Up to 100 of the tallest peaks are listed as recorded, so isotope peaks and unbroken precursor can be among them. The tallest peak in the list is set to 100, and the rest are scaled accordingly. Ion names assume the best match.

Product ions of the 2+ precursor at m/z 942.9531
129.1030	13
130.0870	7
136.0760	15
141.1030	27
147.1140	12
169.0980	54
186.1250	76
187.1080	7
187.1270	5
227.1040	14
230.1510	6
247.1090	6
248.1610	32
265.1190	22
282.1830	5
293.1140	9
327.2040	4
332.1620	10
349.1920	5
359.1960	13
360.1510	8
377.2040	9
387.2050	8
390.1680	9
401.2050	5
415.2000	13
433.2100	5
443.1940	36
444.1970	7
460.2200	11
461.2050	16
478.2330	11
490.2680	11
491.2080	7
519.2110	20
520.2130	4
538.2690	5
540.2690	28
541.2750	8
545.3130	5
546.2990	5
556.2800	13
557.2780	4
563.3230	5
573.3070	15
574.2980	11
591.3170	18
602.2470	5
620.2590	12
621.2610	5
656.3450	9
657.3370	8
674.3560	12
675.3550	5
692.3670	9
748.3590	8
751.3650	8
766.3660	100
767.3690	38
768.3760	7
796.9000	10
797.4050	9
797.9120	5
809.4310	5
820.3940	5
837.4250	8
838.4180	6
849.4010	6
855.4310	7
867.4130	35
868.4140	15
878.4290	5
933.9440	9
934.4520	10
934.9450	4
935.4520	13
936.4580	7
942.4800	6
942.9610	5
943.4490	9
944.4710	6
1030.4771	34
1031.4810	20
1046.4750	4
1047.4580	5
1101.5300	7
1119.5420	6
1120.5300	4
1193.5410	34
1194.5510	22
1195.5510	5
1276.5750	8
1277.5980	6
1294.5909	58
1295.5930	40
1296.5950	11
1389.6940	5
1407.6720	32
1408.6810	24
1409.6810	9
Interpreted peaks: y1 +K = 147.1140 | y2 +T = 248.1610 | y3 +E = 377.2040 | y4 +Y = 540.2690 | y6 +PE = 766.3660 | y7 +T = 867.4130 | y8 +Y = 1030.4771 | y9 +Y = 1193.5410 | y10 +T = 1294.5909 | y11 +L = 1407.6720 | y12++ +K(cam) = 796.9000 | y13++ +Y = 878.4290 | b2 +EY = 293.1140 | b3 +K(cam) = 478.2330 | b4 +L = 591.3170 | b5 +T = 692.3670 | b6 +Y = 855.4310 | b8 +YT = 1119.5420 | y1-H2O = 129.1030 | y1-NH3 = 130.0870 | y2-H2O = 230.1510 | y3-H2O = 359.1960 | y6-H2O = 748.3590 | y7-H2O = 849.4010 | y10-H2O = 1276.5750 | b3-H2O = 460.2200 | b3-NH3 = 461.2050 | b4-H2O = 573.3070 | b5-H2O = 674.3560 | b6-H2O = 837.4250 | b8-H2O = 1101.5300 | a2 = 265.1190 | a4 = 563.3230 | parent-H2O++ = 933.9440 | internal PE = 227.1040 | internal PEY = 390.1680 | internal PEYE = 519.2110 | internal PEYET = 620.2590 | imm(Y) = 136.0760 | internal PEYE isotope = 520.2130 | y4 isotope = 541.2750 | internal PEYET isotope = 621.2610 | b5-H2O isotope = 675.3550 | y6 isotope = 767.3690 | y6 2nd isotope = 768.3760 | y12++ isotope = 797.4050 | y12++ 2nd isotope = 797.9120 | y7 isotope = 868.4140 | parent-H2O++ isotope = 934.4520 | y8 isotope = 1031.4810 | y9 isotope = 1194.5510 | y9 2nd isotope = 1195.5510 | y10 isotope = 1295.5930 | y10 2nd isotope = 1296.5950 | y11 isotope = 1408.6810 | y11 2nd isotope = 1409.6810
Plausible peptides: {"EYK(cam)LTYYTPEYETK": "90%"}
Modifications: carbamidomethylation on K3 | Chemical formula: C88H125N17O29 | Theoretical neutral mass: 1883.8829 Da | Matched intensity: 66% | Backbone bonds with an ion: 12 of 13 | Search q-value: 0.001 | Measured neutral mass: 1883.892 Da

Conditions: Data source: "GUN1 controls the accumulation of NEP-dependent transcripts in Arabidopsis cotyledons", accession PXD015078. The sample was taken from Arabidopsis thaliana. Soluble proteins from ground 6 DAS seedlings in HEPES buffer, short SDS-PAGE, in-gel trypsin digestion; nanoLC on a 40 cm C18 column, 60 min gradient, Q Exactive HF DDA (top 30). Experimental condition: strain: Col-0; genotype: wild type; material: seedlings (cotyledons); treatment: none (no lincomycin); time: 6 days after sowing; extract: soluble protein fraction. Cleaved with trypsin.